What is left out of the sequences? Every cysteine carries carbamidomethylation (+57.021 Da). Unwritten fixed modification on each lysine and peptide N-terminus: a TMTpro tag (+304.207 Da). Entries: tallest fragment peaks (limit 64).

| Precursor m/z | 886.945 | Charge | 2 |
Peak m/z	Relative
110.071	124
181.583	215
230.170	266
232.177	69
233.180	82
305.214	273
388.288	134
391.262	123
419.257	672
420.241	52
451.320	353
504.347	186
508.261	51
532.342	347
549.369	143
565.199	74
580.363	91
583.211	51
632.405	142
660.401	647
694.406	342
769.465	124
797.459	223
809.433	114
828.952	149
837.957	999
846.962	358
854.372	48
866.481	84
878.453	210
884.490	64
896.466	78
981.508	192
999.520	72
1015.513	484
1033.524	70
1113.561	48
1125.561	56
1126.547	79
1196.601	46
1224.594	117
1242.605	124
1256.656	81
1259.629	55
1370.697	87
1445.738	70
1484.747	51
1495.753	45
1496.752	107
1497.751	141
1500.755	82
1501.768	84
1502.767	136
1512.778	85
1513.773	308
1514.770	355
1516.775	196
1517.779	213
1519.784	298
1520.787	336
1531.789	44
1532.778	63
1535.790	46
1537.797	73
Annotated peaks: immonium H at 110.071 | cleaved tag at 305.214 | a1 at 391.262 | b1 at 419.257 | y1 at 451.320 | a2 at 504.347 | y6-98^2+ at 508.261 | b2 at 532.342 | y2 at 580.363 | a3 at 632.405 | b3 at 660.401 | y3 at 694.406 | a4 at 769.465 | b4 at 797.459 | y4 at 809.433 | precursor-98^2+ at 837.957 | b5-98 at 866.481 | y5-98 at 878.453 | b6-98 at 981.508 | y6-98 at 1015.513 | b8-98 at 1224.594 | y8-98 at 1256.656
Candidates, best first:
1. NLQHS[Phospho]DNEK | very high
PTMs: phosphorylation on S5 | Molecular formula: C59[13C]14H120N17[15N]4O27P | Calculated monoisotopic mass: 1771.8751 Da | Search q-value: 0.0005 | From protein: Uncharacterized protein (PF3D7_1354900, Q8IDF2) | Precursor neutral mass: 1771.875 Da | Order taken from the database: none

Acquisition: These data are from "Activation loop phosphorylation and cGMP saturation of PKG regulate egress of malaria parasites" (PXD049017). Species sampled: Plasmodium falciparum 3D7. Sample conditions: strain: 3D7; material: schizonts; treatment: compound 2 for 2 h then washout for 15 min; extract: phosphopeptides (SMOAC TiO2 and Fe-NTA), high pH reversed-phase fraction; tmt mix: PKG-GFP control, pkg T695A and pkg T695E lines (rapamycin treated), 3 biological x 2 technical replicates; fraction: 4. Cleaved with trypsin. Instrument and fragmentation method: Orbitrap Eclipse, HCD.